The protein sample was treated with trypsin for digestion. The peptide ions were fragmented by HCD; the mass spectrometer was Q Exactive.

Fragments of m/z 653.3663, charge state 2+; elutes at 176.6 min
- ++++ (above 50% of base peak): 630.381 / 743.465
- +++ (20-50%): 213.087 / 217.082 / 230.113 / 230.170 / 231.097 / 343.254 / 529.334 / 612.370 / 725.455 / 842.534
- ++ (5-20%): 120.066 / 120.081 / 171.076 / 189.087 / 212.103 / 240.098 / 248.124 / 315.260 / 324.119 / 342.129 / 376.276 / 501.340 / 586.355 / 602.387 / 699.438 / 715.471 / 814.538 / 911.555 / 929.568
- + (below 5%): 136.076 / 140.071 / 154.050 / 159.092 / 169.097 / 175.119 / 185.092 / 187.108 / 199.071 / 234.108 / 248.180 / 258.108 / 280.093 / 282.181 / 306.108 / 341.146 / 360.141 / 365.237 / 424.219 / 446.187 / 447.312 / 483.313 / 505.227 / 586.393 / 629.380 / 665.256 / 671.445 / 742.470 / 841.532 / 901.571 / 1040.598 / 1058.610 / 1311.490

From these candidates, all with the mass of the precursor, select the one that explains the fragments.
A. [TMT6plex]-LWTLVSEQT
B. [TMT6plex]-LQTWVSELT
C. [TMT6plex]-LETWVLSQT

Select A ([TMT6plex]-LWTLVSEQT). Matches among the b and y ions: 9 for A, 2 for B and 4 for C.

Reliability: 99%
Interpreted peaks:
y1	120.066
W immonium	159.092
VS-H2O internal	169.097
VS internal	187.108
SE-CO internal	189.087
SE-H2O internal	199.071
SE internal	217.082
y2-H2O	230.113
cleaved tag	230.170
y2-NH3	231.097
EQ-H2O internal	240.098
y2	248.124
EQ internal	258.108
a1	315.260
b1	343.254
y3-NH3	360.141
y4-H2O	446.187
a2	501.340
b2	529.334
a3	602.387
b3-H2O	612.370
b3	630.381
a4	715.471
b4-H2O	725.455
b4	743.465
a5	814.538
b5	842.534
a6	901.571
b6-H2O	911.555
b6	929.568
b7-H2O	1040.598
b7	1058.610